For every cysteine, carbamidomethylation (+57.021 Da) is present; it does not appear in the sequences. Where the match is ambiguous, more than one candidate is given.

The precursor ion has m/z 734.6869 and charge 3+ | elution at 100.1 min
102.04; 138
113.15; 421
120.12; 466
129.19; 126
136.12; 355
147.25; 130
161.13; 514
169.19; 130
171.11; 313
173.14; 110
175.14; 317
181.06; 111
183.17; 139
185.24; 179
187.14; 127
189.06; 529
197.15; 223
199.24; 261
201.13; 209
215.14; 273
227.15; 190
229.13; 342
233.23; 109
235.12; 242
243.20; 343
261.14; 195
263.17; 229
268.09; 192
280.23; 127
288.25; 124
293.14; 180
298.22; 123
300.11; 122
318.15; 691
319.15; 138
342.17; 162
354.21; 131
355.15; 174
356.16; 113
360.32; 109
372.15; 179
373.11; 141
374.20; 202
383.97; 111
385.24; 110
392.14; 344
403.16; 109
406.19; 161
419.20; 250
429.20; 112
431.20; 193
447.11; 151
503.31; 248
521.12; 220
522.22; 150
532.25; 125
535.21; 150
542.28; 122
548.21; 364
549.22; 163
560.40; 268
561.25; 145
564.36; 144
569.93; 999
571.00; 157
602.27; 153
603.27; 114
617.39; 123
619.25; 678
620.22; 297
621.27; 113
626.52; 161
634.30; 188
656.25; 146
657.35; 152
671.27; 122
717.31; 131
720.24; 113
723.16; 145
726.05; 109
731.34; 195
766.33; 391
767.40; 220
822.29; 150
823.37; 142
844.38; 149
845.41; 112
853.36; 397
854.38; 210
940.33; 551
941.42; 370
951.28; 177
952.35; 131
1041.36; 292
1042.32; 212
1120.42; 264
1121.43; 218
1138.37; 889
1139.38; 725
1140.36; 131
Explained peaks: 175.14 [y1+ +R], 288.25 [y2+ +I], 419.20 [y3+ +M], 548.21 [y4+ +E], 619.25 [y5+ +A], 766.33 [y6+ +F], 853.36 [y7+ +S], 940.33 [y8+ +S], 1041.36 [y9+ +T], 521.12 [y9++], 1138.37 [y10+ +P], 569.93 [y10++], 626.52 [y11++ +L], 189.06 [b2+ +GM], 318.15 [b3+ +E], 431.20 [b4+ +I], 723.16 [b6+ +EY], 822.29 [b7+ +V], 951.28 [b8+ +E], 602.27 [y5-NH3+], 300.11 [b3-H2O+], 161.13 [a2+], 120.12 [immonium F], 136.12 [immonium Y], 549.22 [y4+ isotope], 620.22 [y5+ isotope], 767.40 [y6+ isotope], 854.38 [y7+ isotope], 941.42 [y8+ isotope], 952.35 [b8+ isotope], 1042.32 [y9+ isotope], 1139.38 [y10+ isotope]
Potential peptides:
* GMEIEYVELPTSSFAEMIR: 0.99
Modified residues: none | Calculated monoisotopic mass: 2201.0384 Da | Error: +0.2 ppm | Intensity explained: 50% | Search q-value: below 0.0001 | From protein: Uncharacterized protein (SPN3US_0135, G5DEM8) | Location: 85-103 | Taxon: Salmonella phage | Measured neutral mass: 2201.039 Da

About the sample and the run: The sample under study is from Salmonella phage SPN3US. Sample details: material: cells; medium: M9CA medium with glucose. The enzyme used for digestion was trypsin. Note that the instrument was Orbitrap Fusion Lumos. The fragment scans are low resolution (about ±0.5 m/z).